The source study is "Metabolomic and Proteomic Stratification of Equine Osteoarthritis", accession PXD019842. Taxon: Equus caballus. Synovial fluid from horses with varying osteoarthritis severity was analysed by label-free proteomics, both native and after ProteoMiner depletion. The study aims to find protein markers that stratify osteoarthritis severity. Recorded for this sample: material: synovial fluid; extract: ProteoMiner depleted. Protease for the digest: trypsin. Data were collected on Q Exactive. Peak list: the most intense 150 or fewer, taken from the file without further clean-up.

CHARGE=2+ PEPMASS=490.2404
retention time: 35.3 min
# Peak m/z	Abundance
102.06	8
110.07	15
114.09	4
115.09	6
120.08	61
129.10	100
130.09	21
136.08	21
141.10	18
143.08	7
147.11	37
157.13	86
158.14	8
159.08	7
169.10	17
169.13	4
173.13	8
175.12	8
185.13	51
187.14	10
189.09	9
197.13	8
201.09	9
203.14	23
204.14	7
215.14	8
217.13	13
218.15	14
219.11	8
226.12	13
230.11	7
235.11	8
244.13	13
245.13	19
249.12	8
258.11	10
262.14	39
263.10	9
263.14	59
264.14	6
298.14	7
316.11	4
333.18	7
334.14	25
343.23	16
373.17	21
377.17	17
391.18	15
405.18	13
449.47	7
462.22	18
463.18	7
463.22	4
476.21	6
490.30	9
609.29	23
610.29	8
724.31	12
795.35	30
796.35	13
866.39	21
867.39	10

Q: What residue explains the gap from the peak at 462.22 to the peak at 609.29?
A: A difference of 147.07 is observed; it matches phenylalanine (F), residue mass 147.07.

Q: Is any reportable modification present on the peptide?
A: None to report.

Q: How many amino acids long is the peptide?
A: It has 9 residues.

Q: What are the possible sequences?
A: LAADFAEDK, 99%

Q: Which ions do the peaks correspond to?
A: 147.11 is y1, 262.14 is y2, 391.18 is y3, 462.22 is y4, 609.29 is y5, 724.31 is y6, 795.35 is y7, 866.39 is y8, 185.13 is b2, 129.10 is y1-H2O, 130.09 is y1-NH3, 244.13 is y2-H2O, 373.17 is y3-H2O, 157.13 is a2, 115.09 is internal-AA-CO, 143.08 is internal-AA, 201.09 is internal-AE, 219.11 is internal-FA, 235.11 is internal-DF-CO, 258.11 is internal-AAD, 263.10 is internal-DF, 316.11 is internal-AED, 334.14 is internal-ADF, 405.18 is internal-AADF, 463.18 is internal-DFAE, 102.06 is E immonium, 120.08 is F immonium, 158.14 is a2+i, 463.22 is y4+i, 610.29 is y5+i, 796.35 is y7+i, 867.39 is y8+i

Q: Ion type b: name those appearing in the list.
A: b2.

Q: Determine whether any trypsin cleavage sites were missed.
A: No missed sites.